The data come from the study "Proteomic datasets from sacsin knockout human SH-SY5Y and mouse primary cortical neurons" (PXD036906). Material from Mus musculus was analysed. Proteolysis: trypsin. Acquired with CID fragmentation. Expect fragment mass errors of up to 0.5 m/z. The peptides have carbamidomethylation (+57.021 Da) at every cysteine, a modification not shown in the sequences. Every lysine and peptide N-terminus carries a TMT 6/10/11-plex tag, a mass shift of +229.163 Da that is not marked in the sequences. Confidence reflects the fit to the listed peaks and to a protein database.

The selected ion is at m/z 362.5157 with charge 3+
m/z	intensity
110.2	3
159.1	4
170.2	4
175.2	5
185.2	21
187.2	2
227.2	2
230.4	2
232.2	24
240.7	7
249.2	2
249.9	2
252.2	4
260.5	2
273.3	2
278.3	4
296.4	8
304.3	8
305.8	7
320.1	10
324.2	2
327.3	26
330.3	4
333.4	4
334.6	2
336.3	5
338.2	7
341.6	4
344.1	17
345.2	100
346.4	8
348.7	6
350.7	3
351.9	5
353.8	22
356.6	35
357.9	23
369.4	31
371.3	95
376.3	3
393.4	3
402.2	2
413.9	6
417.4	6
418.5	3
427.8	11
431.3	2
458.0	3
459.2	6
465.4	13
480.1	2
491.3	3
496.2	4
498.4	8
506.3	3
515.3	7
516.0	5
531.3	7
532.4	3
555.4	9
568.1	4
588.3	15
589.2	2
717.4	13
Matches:
* DWGEHGR (prob. 99%)
PTMs: only the fixed ones
Calculated mass: 1084.5253 Da
Precursor error: -0.0 ppm
Matched intensity: 58%
Organism: Mus musculus
Order not shown by the fragments: none
Ions assigned:
110.2	3	imm H
159.1	4	imm W
170.2	4	?
175.2	5	y1
185.2	21	y3^2
187.2	2	?
227.2	2	?
230.4	2	?
232.2	24	y2
240.7	7	?
249.2	2	?
249.9	2	?
252.2	4	?
260.5	2	?
273.3	2	?
278.3	4	?
296.4	8	?
304.3	8	?
305.8	7	?
320.1	10	?
324.2	2	?
327.3	26	?
330.3	4	?
333.4	4	?
334.6	2	?
336.3	5	?
338.2	7	?
341.6	4	?
344.1	17	?
345.2	100	b1
346.4	8	?
348.7	6	?
350.7	3	?
351.9	5	?
353.8	22	?
356.6	35	precursor-H2O^3
357.9	23	?
369.4	31	y3
371.3	95	y6^2
376.3	3	?
393.4	3	?
402.2	2	?
413.9	6	?
417.4	6	?
418.5	3	?
427.8	11	b5^2
431.3	2	?
458.0	3	?
459.2	6	?
465.4	13	?
480.1	2	?
491.3	3	?
496.2	4	?
498.4	8	y4
506.3	3	?
515.3	7	?
516.0	5	?
531.3	7	b2
532.4	3	b2 isotope
555.4	9	y5
568.1	4	?
588.3	15	b3
589.2	2	b3 isotope
717.4	13	b4